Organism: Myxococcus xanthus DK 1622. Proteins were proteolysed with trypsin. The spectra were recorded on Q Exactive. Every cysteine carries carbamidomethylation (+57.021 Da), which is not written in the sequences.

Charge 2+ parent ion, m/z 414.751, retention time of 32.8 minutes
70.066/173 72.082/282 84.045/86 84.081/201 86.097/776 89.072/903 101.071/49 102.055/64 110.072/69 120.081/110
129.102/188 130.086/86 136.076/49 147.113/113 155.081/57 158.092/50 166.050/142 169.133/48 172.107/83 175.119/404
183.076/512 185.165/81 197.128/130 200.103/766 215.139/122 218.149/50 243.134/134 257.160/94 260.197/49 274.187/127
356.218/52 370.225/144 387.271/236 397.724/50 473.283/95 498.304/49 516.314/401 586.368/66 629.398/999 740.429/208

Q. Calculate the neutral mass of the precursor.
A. Computed: 827.487 Da. Method: (m/z − 1.00728) × 2.

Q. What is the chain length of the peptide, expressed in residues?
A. Number of residues: 7.

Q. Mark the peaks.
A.
175.119 → y1
274.187 → y2
387.271 → y3
516.314 → y4
629.398 → y5
200.103 → b2
158.092 → y1-NH3
257.160 → y2-NH3
498.304 → y4-H2O
740.429 → y6-NH3
370.225 → y6-H2O 2+
183.076 → b2-NH3
172.107 → a2
215.139 → internal LE-CO
243.134 → internal LE
356.218 → internal LEI
72.082 → imm. V
84.045 → imm. E-H2O
86.097 → imm. L/I
101.071 → imm. Q
102.055 → imm. E

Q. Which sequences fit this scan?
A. AQLEIVR
Conf.: 99%
Runners-up: none found

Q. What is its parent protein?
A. ATPase, AAA family (MXAN_3195, Q1D7H7), residues 339 to 345.

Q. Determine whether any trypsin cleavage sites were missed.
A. Missed sites: 0.

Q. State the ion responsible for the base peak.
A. m/z 629.398: y5, the last 5 residues (LEIVR), charge 1+.